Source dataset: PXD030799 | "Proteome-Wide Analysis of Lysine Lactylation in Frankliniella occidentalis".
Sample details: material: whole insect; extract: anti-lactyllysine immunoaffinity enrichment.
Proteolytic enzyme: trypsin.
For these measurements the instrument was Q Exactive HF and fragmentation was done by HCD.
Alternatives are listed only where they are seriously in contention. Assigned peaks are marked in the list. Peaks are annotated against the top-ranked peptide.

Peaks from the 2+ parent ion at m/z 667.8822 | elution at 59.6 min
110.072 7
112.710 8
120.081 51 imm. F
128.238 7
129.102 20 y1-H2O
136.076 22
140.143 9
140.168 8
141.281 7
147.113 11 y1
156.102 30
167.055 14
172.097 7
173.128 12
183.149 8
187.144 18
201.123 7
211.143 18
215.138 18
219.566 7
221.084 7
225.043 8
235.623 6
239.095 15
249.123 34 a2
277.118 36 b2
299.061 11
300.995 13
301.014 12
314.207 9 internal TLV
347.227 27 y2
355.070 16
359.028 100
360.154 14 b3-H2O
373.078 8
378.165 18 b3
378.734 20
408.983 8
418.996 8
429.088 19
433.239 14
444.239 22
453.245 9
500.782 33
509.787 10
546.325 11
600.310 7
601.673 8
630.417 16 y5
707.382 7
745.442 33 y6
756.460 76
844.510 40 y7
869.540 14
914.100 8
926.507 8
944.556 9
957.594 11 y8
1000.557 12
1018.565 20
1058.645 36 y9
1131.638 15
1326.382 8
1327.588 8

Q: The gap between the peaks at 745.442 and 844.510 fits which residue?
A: Gap of 99.068 observed, consistent with residue mass 99.068 for valine (V).

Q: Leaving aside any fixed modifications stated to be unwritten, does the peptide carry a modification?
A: Yes (lactylation on K10).

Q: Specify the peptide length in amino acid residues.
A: It has 11 residues.

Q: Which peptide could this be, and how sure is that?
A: FETLVDGLIK(+72.02)K, 0.90

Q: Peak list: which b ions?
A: b2 and b3.

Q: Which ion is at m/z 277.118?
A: Peak at m/z 277.118, assigned b2: the first 2 residues (FE), charge 1+.

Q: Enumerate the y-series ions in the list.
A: y1, y2, y5, y6, y7, y8 and y9.